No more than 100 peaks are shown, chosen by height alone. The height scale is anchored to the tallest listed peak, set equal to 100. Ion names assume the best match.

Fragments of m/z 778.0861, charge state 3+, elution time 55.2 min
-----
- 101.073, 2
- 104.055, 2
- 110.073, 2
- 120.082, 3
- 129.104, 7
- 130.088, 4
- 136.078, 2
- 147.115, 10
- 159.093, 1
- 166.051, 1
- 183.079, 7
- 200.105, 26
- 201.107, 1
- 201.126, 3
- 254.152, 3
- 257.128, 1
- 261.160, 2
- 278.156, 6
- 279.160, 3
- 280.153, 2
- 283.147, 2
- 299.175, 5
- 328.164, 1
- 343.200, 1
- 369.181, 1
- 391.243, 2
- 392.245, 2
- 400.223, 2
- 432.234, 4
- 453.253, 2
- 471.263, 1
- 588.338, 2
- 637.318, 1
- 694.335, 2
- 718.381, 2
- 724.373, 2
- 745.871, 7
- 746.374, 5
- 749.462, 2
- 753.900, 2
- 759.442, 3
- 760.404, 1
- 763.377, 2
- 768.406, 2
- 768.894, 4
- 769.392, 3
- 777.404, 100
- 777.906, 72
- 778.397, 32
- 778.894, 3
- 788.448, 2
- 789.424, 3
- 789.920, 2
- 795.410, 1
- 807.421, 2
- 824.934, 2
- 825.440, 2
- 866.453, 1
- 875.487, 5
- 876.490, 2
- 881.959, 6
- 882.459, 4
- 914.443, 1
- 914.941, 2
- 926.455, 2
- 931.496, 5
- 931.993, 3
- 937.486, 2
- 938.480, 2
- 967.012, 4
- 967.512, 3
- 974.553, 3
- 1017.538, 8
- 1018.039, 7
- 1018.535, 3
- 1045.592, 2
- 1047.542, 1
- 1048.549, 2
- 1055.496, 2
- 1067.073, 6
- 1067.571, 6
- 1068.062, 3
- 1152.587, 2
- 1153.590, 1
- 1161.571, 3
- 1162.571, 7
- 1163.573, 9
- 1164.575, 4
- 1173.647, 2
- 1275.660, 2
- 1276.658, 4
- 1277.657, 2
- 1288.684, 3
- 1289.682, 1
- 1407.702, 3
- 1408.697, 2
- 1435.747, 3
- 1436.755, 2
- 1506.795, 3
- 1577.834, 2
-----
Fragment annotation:
101.073 → imm. Q
104.055 → imm. M
120.082 → imm. F
129.104 → y1-H2O
130.088 → y1-NH3
147.115 → y1
183.079 → b2-NH3
200.105 → b2
201.107 → b2 M+1
201.126 → internal VT
257.128 → internal NAA
299.175 → b3
328.164 → internal NAAA
400.223 → b4
432.234 → y4
453.253 → b5-H2O
471.263 → b5
588.338 → y5
718.381 → y13++
753.900 → y14++
788.448 → y7
789.424 → y15++
789.920 → y15++ M+1
824.934 → y16++
825.440 → y16++ M+1
875.487 → y8
876.490 → y8 M+1
881.959 → y17++
882.459 → y17++ M+1
931.496 → y18++
931.993 → y18++ M+1
967.012 → y19++
967.512 → y19++ M+1
974.553 → y9
1017.538 → y20++
1018.039 → y20++ M+1
1018.535 → y20++ M+2
1045.592 → y10
1067.073 → y21++
1067.571 → y21++ M+1
1173.647 → y11
1288.684 → y12
1289.682 → y12 M+1
1435.747 → y13
1436.755 → y13 M+1
1506.795 → y14
1577.834 → y15
Suggested sequence: AQVTAVNAAAFDQAVSSLRPMGK (confidence 98%)
PTMs: none
Matched intensity: 35%
Neutral mass: 2331.236 Da

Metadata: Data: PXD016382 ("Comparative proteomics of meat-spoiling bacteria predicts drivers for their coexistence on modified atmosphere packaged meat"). Recorded for this sample: material: bacterial cells; medium: meat simulation medium; time: exponential growth phase. The protein sample was treated with trypsin for digestion. MS/MS on Q Exactive HF-X, fragmentation by HCD.